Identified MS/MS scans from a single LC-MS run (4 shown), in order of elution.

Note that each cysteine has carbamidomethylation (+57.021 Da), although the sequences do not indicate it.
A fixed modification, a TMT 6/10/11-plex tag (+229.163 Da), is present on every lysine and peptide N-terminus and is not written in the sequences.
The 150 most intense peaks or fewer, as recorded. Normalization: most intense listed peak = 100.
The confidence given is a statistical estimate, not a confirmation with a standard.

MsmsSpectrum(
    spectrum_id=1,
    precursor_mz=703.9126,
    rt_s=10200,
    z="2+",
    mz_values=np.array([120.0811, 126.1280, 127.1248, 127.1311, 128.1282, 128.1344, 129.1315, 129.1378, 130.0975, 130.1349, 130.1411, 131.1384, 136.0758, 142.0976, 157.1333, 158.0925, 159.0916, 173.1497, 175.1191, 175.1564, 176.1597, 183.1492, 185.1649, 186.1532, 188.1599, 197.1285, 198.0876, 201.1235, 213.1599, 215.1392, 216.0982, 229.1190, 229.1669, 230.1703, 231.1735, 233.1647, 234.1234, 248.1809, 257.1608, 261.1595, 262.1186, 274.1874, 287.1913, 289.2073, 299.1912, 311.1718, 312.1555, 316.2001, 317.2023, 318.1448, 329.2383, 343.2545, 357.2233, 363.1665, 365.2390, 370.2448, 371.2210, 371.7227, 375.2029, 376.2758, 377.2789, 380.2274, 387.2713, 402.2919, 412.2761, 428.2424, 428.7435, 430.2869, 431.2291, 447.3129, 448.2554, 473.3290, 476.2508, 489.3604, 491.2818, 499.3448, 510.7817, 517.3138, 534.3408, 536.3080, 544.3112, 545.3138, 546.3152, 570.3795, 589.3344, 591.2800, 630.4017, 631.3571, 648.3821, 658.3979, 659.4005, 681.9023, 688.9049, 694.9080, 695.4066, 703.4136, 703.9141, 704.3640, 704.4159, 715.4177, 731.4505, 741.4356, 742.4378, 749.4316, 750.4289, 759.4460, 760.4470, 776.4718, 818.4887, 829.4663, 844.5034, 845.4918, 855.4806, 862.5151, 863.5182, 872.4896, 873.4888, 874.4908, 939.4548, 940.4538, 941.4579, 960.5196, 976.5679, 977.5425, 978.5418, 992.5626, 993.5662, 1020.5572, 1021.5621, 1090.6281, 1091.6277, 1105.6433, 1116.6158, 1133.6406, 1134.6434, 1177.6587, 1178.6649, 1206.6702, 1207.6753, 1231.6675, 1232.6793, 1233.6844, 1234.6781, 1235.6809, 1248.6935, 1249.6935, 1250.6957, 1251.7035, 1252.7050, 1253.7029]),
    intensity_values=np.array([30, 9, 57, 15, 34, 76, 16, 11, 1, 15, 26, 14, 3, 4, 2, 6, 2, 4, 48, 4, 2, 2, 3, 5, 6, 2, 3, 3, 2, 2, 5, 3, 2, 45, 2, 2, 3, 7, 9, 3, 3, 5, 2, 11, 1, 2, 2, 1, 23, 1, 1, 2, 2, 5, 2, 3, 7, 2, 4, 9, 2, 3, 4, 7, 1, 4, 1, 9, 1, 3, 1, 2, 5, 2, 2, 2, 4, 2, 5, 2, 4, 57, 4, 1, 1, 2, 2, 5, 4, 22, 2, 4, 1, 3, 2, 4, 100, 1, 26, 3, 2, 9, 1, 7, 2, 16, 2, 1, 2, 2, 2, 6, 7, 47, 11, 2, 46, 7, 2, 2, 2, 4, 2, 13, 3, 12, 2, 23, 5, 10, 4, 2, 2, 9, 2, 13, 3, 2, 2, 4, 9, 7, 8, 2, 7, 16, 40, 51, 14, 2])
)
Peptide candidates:
  SIDLTNFLVR [near certain, 99%]
Chemical formula: C61[13C]4H108N15[15N]O18
Assigned peaks: imm. F = 120.08, tag reporter = 126.13, tag reporter = 127.12, tag reporter = 127.13, tag reporter = 128.13, tag reporter = 128.13, tag reporter = 129.13, tag reporter = 129.14, tag reporter = 130.13, tag reporter = 130.14, tag reporter = 131.14, y1-NH3 = 158.09, y1 = 175.12, internal LV-CO = 185.16, internal LT-H2O = 197.13, internal TN-H2O = 198.09, internal ID-CO = 201.12, internal LV = 213.16, internal LT = 215.14, internal TN = 216.10, internal ID = 229.12, intact tag = 230.17, intact tag 13C = 231.17, internal FL-CO = 233.16, internal NF-CO = 234.12, y2-NH3 = 257.16, internal FL = 261.16, internal NF = 262.12, y2 = 274.19, a1 = 289.21, b1 = 317.20, internal TNF = 363.17, y3-NH3 = 370.24, internal NFL = 375.20, y3 = 387.27, a2 = 402.29, b2-H2O = 412.28, b2 = 430.29, internal LTNF = 476.25, a3 = 517.31, y4 = 534.34, b3 = 545.31, b3 13C = 546.32, a4 = 630.40, y5-NH3 = 631.36, y5 = 648.38, b4 = 658.40, b4 13C = 659.40, precursor-H2O(2+) = 694.91, precursor-H2O(2+) 13C = 695.41, precursor(2+) = 703.91, precursor(2+) 13C = 704.42, a5 = 731.45, b5-H2O = 741.44, b5-H2O 13C = 742.44, y6 = 749.43, y6 13C = 750.43, b5 = 759.45, b5 13C = 760.45, y7-H2O = 844.50, y7-NH3 = 845.49, b6-H2O = 855.48, y7 = 862.52, y7 13C = 863.52, b6 = 873.49, b6 13C = 874.49, y8-NH3 = 960.52, y8 = 977.54, y8 13C = 978.54, a7 = 992.56, a7 13C = 993.57, b7 = 1020.56, b7 13C = 1021.56, y9 = 1090.63, y9 13C = 1091.63, a8 = 1105.64, b8-NH3 = 1116.62, b8 = 1133.64, b8 13C = 1134.64

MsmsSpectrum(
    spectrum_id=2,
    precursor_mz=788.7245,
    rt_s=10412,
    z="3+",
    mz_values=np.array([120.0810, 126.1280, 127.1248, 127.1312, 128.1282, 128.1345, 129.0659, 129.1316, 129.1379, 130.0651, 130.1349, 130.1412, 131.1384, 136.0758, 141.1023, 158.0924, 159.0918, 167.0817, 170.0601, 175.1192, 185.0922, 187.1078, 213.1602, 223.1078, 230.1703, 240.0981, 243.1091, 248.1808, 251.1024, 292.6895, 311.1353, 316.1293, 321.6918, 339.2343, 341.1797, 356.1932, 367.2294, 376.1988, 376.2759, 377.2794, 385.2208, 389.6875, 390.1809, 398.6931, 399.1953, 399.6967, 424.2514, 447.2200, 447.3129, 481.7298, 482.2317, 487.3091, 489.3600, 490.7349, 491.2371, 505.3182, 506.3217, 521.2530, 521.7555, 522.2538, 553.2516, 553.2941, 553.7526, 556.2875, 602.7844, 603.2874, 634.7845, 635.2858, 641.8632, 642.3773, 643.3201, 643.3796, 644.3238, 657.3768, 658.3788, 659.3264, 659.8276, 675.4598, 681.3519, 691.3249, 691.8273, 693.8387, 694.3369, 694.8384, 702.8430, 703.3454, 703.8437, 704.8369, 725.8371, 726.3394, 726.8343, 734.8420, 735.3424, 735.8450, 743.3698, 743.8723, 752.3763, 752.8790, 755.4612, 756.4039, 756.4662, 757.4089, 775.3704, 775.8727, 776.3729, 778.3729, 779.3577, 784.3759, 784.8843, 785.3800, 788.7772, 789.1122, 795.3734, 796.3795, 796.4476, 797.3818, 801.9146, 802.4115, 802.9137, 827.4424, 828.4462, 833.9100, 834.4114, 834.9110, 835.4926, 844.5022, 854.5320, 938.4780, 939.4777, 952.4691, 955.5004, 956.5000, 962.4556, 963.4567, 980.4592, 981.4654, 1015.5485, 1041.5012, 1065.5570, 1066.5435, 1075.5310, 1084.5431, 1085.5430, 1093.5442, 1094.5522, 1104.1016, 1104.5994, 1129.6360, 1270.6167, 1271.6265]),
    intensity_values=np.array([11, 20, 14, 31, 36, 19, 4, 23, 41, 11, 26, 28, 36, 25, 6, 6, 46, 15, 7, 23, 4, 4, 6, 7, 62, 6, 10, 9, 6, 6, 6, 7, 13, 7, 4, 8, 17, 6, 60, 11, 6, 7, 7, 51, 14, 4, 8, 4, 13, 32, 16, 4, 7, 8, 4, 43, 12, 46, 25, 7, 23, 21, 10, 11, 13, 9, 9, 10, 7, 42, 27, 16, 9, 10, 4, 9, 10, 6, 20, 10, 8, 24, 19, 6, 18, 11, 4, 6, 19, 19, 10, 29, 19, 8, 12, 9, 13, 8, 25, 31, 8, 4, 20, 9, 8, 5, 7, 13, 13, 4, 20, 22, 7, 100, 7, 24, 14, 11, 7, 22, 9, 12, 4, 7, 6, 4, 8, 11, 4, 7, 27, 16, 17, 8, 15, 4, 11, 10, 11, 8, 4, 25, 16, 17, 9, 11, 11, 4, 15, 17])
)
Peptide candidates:
  HGEQDPSLWEQALSYFAR at M+1 [near certain, 99%]
Chemical formula: C104[13C]4H156N27[15N]O32
Assigned peaks: imm. F = 120.08, tag reporter = 126.13, tag reporter = 127.12, tag reporter = 127.13, tag reporter = 128.13, tag reporter = 128.13, tag reporter = 129.13, tag reporter = 129.14, tag reporter = 130.13, tag reporter = 130.14, tag reporter = 131.14, imm. Y = 136.08, y1-NH3 = 158.09, imm. W = 159.09, internal PS-H2O = 167.08, y1 = 175.12, internal PS = 185.09, internal SY-CO = 223.11, intact tag = 230.17, internal SY = 251.10, internal WE = 316.13, a1 = 339.23, b4(2+) = 341.18, b1 = 367.23, y3-NH3 = 376.20, b5-H2O(2+) = 389.69, b5-NH3(2+) = 390.18, b5(2+) = 398.69, b5(2+) 13C = 399.20, b5(2+) 13C2 = 399.70, b2 = 424.25, b6(2+) = 447.22, b7-H2O(2+) = 481.73, b7-H2O(2+) 13C = 482.23, b7(2+) = 490.73, b7(2+) 13C = 491.24, b3 = 553.29, y4 = 556.29, y5 = 643.32, y5 13C = 644.32, b4 = 681.35, b10(2+) = 704.84, y6 = 756.40, y6 13C = 757.41, b5-H2O = 778.37, b5-NH3 = 779.36, b5 = 796.38, b5 13C = 797.38, y7 = 827.44, y7 13C = 828.45, y8-NH3 = 938.48, y8-NH3 13C = 939.48, a7 = 952.47, y8 = 955.50, y8 13C = 956.50, b7-H2O = 962.46, b7-H2O 13C = 963.46, b7 = 980.46, b7 13C = 981.47, a8 = 1065.56, b8-H2O = 1075.53, y9 = 1084.54, y9 13C = 1085.54, b8 = 1093.54, b8 13C = 1094.55, y10 = 1270.62, y10 13C = 1271.63

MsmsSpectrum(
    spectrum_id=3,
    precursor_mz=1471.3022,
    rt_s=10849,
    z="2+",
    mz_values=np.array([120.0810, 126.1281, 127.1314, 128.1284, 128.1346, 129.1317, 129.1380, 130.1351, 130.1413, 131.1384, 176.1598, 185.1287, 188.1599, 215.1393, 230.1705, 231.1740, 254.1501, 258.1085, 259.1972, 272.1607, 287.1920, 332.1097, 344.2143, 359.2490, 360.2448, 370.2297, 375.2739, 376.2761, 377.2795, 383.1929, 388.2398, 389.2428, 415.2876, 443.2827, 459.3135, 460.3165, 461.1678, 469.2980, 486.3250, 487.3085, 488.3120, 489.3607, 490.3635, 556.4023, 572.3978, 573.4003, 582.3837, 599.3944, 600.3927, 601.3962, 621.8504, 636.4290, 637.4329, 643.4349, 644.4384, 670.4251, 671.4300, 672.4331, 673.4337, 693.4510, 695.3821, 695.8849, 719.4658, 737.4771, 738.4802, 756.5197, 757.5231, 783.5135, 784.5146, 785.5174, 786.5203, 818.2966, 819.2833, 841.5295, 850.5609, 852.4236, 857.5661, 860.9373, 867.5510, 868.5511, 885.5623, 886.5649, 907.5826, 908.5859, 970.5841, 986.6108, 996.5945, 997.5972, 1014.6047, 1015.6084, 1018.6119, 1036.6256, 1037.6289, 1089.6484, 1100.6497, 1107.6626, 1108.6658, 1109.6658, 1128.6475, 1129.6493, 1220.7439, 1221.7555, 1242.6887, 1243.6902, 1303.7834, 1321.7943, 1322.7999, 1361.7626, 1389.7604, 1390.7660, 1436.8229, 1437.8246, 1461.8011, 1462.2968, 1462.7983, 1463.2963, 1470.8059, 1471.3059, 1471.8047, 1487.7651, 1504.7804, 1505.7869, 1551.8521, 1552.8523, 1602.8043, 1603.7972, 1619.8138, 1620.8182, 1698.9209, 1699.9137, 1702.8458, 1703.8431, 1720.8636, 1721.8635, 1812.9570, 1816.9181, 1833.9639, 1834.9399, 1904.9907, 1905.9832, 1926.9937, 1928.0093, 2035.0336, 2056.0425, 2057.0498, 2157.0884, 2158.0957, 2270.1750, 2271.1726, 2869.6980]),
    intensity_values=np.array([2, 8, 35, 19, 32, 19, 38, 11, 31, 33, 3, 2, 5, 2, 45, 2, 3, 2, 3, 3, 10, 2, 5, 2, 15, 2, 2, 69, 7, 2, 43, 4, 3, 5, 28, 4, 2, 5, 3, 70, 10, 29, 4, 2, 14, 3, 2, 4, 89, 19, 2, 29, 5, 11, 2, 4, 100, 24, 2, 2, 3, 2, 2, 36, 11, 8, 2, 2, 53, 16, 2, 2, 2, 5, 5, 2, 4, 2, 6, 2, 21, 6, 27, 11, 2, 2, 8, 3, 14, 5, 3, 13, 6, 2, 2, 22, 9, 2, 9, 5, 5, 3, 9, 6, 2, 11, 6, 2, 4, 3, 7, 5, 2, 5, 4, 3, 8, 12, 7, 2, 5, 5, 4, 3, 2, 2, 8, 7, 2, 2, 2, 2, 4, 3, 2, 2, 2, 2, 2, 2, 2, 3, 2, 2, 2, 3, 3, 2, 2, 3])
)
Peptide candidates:
  GTVLALTENNFDDTIAEGITFIK at M+1 [near certain, 99%]
Chemical formula: C127[13C]8H216N28[15N]2O42
Assigned peaks: imm. F = 120.08, tag reporter = 126.13, tag reporter = 127.13, tag reporter = 128.13, tag reporter = 128.13, tag reporter = 129.13, tag reporter = 129.14, tag reporter = 130.14, tag reporter = 130.14, tag reporter = 131.14, internal LA = 185.13, internal LT = 215.14, intact tag = 230.17, intact tag 13C = 231.17, internal GIT-H2O = 254.15, internal AEG = 258.11, a1 = 259.20, internal GIT = 272.16, b1 = 287.19, internal DDT = 332.11, y1-NH3 = 359.25, a2 = 360.24, b2-H2O = 370.23, y1 = 376.28, y1 13C = 377.28, b2 = 388.24, b2 13C = 389.24, a3 = 459.31, a3 13C = 460.32, b3-H2O = 469.30, b3 = 487.31, b3 13C = 488.31, y2 = 489.36, y2 13C = 490.36, a4 = 572.40, a4 13C = 573.40, b4-H2O = 582.38, b4 = 600.39, b4 13C = 601.40, y3 = 636.43, y3 13C = 637.43, a5 = 643.43, a5 13C = 644.44, b5 = 671.43, b5 13C = 672.43, b5 13C2 = 673.43, y4-H2O = 719.47, y4 = 737.48, y4 13C = 738.48, a6 = 756.52, a6 13C = 757.52, b6 = 784.51, b6 13C = 785.52, b6 13C2 = 786.52, y5 = 850.56, a7 = 857.57, b7-H2O = 867.55, b7-H2O 13C = 868.55, b7 = 885.56, b7 13C = 886.56, y6 = 907.58, y6 13C = 908.59, a8 = 986.61, b8-H2O = 996.59, b8-H2O 13C = 997.60, b8 = 1014.60, b8 13C = 1015.61, y7-H2O = 1018.61, y7 = 1036.63, y7 13C = 1037.63, y8-H2O = 1089.65, a9 = 1100.65, y8 = 1107.66, y8 13C = 1108.67, y8 13C2 = 1109.67, b9 = 1128.65, b9 13C = 1129.65, y9 = 1220.74, y9 13C = 1221.76, b10 = 1242.69, b10 13C = 1243.69, y10-H2O = 1303.78, y10 = 1321.79, y10 13C = 1322.80, a11 = 1361.76, b11 = 1389.76, b11 13C = 1390.77, y11 = 1436.82, y11 13C = 1437.82, precursor-H2O(2+) = 1461.80, precursor-NH3(2+) = 1462.30, precursor-NH3(2+) 13C = 1462.80, precursor-NH3(2+) 13C2 = 1463.30, precursor(2+) = 1470.81, precursor(2+) 13C = 1471.31, precursor(2+) 13C2 = 1471.80, b12-NH3 = 1487.77, b12 = 1504.78, b12 13C = 1505.79, y12 = 1551.85, y12 13C = 1552.85, b13 = 1619.81, b13 13C = 1620.82, y13 = 1698.92, y13 13C = 1699.91, b14-H2O = 1702.85, b14-NH3 = 1703.84, b14 = 1720.86, b14 13C = 1721.86, y14 = 1812.96, b15-NH3 = 1816.92, b16 = 1904.99, b16 13C = 1905.98, y15 = 1926.99, y15 13C = 1928.01, y16 = 2056.04, y16 13C = 2057.05, y17 = 2157.09, y17 13C = 2158.10, y18 = 2270.18, y18 13C = 2271.17

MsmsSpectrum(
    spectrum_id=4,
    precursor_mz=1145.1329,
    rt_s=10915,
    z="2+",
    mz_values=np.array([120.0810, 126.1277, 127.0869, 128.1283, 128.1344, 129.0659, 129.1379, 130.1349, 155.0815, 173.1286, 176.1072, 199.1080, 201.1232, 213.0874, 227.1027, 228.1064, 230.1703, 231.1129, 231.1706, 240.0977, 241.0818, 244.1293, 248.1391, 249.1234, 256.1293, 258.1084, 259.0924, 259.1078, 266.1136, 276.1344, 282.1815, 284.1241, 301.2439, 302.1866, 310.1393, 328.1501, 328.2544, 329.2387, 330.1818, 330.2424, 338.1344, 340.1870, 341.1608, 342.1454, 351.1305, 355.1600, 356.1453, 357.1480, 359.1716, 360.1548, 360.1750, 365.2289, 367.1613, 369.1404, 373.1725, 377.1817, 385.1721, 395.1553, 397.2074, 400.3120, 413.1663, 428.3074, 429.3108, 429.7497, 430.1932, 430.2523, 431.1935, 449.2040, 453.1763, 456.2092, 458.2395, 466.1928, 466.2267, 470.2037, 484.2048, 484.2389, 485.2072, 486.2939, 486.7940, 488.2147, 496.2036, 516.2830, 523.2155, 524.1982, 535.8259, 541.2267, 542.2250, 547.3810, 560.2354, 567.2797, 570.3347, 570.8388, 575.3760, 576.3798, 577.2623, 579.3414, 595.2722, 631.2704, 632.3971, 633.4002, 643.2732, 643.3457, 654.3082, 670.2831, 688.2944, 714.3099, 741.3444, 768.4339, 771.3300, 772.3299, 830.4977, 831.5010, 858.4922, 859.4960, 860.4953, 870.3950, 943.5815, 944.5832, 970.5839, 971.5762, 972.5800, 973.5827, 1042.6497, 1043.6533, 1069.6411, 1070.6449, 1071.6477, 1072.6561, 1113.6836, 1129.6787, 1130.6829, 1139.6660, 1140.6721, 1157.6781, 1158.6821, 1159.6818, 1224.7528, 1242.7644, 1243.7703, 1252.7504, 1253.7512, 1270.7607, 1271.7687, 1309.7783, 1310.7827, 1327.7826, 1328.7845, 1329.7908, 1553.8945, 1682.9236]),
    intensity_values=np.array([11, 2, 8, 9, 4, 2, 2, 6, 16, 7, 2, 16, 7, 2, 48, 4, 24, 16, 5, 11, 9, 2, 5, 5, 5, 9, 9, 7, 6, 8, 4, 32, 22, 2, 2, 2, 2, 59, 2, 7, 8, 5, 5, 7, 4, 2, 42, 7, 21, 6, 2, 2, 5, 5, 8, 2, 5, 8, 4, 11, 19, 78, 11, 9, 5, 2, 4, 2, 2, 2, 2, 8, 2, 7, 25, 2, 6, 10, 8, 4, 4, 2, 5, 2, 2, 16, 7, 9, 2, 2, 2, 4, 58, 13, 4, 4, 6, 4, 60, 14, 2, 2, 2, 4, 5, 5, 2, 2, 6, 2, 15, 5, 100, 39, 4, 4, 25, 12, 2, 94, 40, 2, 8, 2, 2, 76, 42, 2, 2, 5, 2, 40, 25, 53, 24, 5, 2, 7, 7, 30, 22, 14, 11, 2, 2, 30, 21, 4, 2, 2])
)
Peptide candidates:
  VVFGPELVSLGPEEQFTVL [near certain, 99%]
Chemical formula: C105[13C]4H170N21[15N]O31
Assigned peaks: imm. F = 120.08, tag reporter = 126.13, internal GP-CO = 127.09, tag reporter = 128.13, tag reporter = 128.13, tag reporter = 129.14, tag reporter = 130.13, internal GP = 155.08, internal SL-CO = 173.13, internal PE-CO = 199.11, internal SL = 201.12, internal PE = 227.10, internal PE 13C = 228.11, intact tag = 230.17, internal FT-H2O = 231.11, y2 = 231.17, internal EQ-H2O = 240.10, internal EE-H2O = 241.08, internal QF-CO = 248.14, internal FT = 249.12, internal EQ = 258.11, internal EE = 259.09, internal GPE-H2O = 266.11, internal QF = 276.13, internal GPE = 284.12, a1 = 301.24, b1 = 329.24, b1 13C = 330.24, internal PEE-H2O = 338.13, internal PEL = 340.19, internal PEE = 356.15, internal PEE 13C = 357.15, internal QFT-H2O = 359.17, internal QFT-H2O 13C = 360.18, internal QFT = 377.18, internal GPEL = 397.21, a2 = 400.31, internal GPEE = 413.17, b2 = 428.31, b2 13C = 429.31, internal FGPE = 431.19, internal PEEQ = 484.20, internal PEEQ 13C = 485.21, a3 = 547.38, b3 = 575.38, b3 13C = 576.38, internal PEEQF = 631.27, b4 = 632.40, b4 13C = 633.40, a6 = 830.50, a6 13C = 831.50, b6 = 858.49, b6 13C = 859.50, b6 13C2 = 860.50, a7 = 943.58, a7 13C = 944.58, b7 = 971.58, b7 13C = 972.58, b7 13C2 = 973.58, a8 = 1042.65, a8 13C = 1043.65, b8 = 1070.64, b8 13C = 1071.65, b8 13C2 = 1072.66, a9 = 1129.68, a9 13C = 1130.68, b9-H2O = 1139.67, b9-H2O 13C = 1140.67, b9 = 1157.68, b9 13C = 1158.68, b9 13C2 = 1159.68, a10 = 1242.76, a10 13C = 1243.77, b10-H2O = 1252.75, b10-H2O 13C = 1253.75, b10 = 1270.76, b10 13C = 1271.77, b11-H2O = 1309.78, b11-H2O 13C = 1310.78, b11 = 1327.78, b11 13C = 1328.78, b11 13C2 = 1329.79, b14 = 1682.92

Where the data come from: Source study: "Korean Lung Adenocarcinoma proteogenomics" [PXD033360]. Species sampled: Homo sapiens. Sample details: material: lung tissue; clinical group: never-smoker lung adenocarcinoma without EGFR or ALK alteration; extract: tryptic peptides, high-pH reversed-phase fraction, global proteome; fraction: 22. The proteins were cleaved with trypsin. These are HCD spectra acquired on Q Exactive.